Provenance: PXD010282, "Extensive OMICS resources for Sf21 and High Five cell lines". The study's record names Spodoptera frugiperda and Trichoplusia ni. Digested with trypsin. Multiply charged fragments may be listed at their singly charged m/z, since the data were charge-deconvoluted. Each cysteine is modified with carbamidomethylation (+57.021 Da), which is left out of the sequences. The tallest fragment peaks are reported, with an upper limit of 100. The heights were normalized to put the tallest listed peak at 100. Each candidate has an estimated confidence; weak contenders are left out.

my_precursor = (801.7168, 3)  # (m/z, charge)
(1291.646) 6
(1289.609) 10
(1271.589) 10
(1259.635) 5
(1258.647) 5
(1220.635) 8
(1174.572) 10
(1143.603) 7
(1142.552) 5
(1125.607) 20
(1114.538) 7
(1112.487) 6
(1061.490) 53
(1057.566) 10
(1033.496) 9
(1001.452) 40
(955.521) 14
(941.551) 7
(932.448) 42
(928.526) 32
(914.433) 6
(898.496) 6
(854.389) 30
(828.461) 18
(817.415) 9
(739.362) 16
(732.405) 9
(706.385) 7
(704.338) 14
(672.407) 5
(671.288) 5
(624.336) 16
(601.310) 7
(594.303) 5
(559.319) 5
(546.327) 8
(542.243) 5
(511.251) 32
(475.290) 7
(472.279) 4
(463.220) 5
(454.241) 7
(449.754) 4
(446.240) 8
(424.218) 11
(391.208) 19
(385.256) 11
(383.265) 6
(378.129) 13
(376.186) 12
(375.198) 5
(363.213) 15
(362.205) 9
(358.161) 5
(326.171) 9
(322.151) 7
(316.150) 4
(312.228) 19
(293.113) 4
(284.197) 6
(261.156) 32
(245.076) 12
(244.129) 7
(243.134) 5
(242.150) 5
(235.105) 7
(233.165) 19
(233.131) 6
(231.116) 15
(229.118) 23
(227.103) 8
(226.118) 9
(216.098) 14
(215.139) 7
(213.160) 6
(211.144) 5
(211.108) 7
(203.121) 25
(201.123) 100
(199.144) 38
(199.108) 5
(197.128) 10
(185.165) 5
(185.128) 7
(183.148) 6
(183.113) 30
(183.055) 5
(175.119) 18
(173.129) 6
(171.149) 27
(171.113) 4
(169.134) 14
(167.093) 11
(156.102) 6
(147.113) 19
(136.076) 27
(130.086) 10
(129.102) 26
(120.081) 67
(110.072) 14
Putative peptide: EVPVGHPSEIDEIFDDISYNK (99%)
PTMs: none; Formula: C107H159N25O38; Intensity explained: 51%; Bonds covered: 12 of 20; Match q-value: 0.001; Precursor neutral mass: 2402.129 Da; Stretches of unproven order: E1-V2, V4-E9, I10-E12
Matched peaks: imm H at 110.07, imm F at 120.08, y1-H2O at 129.10, y1-NH3 at 130.09, imm Y at 136.08, y1 at 147.11, int. VP-CO at 169.13, int. VP at 197.13, a2 at 201.12, b2-H2O at 211.11, int. EI-CO at 215.14, b2 at 229.12, int. EI at 243.13, y2-NH3 at 244.13, int. DE at 245.08, y2 at 261.16, int. DIS at 316.15, int. HPS at 322.15, b3 at 326.17, int. EID at 358.16, int. IFD at 376.19, int. FDD at 378.13, int. PVGH at 391.21, y3 at 424.22, y4 at 511.25, int. PSEID at 542.24, b6-H2O at 601.31, y5 at 624.34, int. PSEIDE at 671.29, y6 at 739.36, y7 at 854.39, b9-H2O at 914.43, b9 at 932.45, y8 at 1001.45, y9 at 1114.54, b11-H2O at 1142.55, b12-H2O at 1271.59, b12 at 1289.61